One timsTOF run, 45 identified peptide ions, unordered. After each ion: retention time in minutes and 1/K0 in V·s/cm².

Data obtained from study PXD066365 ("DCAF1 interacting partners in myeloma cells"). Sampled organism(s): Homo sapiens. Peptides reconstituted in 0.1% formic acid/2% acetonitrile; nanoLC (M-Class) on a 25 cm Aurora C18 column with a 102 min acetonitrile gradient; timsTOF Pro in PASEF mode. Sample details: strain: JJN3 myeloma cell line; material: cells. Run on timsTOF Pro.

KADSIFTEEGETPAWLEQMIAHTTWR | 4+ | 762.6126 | 109.2 min | 0.996
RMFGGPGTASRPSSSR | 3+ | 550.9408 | 17.1 min | 0.873
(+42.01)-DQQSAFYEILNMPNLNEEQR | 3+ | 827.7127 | 105.9 min | 0.923
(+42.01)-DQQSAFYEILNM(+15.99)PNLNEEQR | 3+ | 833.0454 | 96.4 min | 0.934
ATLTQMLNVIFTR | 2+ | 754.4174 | 111.7 min | 1.021
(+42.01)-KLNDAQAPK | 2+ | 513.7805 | 17.3 min | 0.854
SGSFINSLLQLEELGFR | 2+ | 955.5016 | 115.1 min | 1.152
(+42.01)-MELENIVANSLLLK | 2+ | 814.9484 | 118.8 min | 1.125
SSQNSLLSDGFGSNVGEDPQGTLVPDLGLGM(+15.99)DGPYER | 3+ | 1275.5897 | 106.2 min | 1.137
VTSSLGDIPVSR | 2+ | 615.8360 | 60.4 min | 0.920
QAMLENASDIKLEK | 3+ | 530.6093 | 60.9 min | 0.819
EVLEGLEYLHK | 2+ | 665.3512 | 72.7 min | 0.974
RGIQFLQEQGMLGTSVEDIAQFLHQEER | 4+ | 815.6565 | 110.2 min | 1.022
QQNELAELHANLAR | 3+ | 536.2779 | 62.0 min | 0.827
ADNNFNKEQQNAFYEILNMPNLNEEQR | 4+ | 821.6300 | 101.5 min | 1.001
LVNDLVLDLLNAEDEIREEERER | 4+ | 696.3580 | 108.9 min | 0.925
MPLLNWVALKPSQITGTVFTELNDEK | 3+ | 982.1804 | 112.0 min | 1.046
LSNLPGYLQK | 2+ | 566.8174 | 61.6 min | 0.882
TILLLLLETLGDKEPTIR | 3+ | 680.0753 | 113.8 min | 0.972
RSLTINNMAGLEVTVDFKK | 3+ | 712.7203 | 118.7 min | 0.987
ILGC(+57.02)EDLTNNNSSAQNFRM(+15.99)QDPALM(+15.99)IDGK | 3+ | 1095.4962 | 105.1 min | 1.059
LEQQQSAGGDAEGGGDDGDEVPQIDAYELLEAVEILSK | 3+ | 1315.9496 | 118.8 min | 1.266
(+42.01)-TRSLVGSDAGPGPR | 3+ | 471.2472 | 64.9 min | 0.762
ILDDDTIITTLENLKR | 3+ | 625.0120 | 102.6 min | 0.861
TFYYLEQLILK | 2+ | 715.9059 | 107.1 min | 1.011
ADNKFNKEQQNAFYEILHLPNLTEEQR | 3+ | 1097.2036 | 97.3 min | 1.094
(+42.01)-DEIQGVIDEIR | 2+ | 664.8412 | 40.8 min | 0.942
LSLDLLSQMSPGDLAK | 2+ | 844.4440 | 102.9 min | 1.102
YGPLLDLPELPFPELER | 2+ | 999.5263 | 113.5 min | 1.173
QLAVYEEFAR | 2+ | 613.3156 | 75.4 min | 0.917
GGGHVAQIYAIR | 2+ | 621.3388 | 46.7 min | 0.922
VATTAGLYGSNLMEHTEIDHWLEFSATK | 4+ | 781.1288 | 101.3 min | 0.986
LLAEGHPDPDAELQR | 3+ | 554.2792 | 54.5 min | 0.804
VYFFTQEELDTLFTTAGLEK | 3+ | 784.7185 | 114.5 min | 1.026
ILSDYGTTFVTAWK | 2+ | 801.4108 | 95.4 min | 1.049
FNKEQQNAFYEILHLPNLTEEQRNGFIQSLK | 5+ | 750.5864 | 105.1 min | 1.009
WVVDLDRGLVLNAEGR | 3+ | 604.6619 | 96.1 min | 0.860
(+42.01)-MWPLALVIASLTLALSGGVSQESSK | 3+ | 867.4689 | 116.6 min | 0.995
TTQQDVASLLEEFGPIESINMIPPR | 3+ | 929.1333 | 114.5 min | 1.139
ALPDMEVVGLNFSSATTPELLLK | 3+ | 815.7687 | 111.2 min | 1.079
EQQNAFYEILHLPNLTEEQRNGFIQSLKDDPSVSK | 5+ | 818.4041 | 104.8 min | 1.028
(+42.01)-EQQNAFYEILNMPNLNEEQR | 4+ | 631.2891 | 102.0 min | 0.852
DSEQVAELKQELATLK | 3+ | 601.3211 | 89.3 min | 0.841
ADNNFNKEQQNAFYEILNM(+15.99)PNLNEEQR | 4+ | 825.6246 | 93.4 min | 0.935
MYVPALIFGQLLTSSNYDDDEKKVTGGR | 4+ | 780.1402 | 107.8 min | 0.999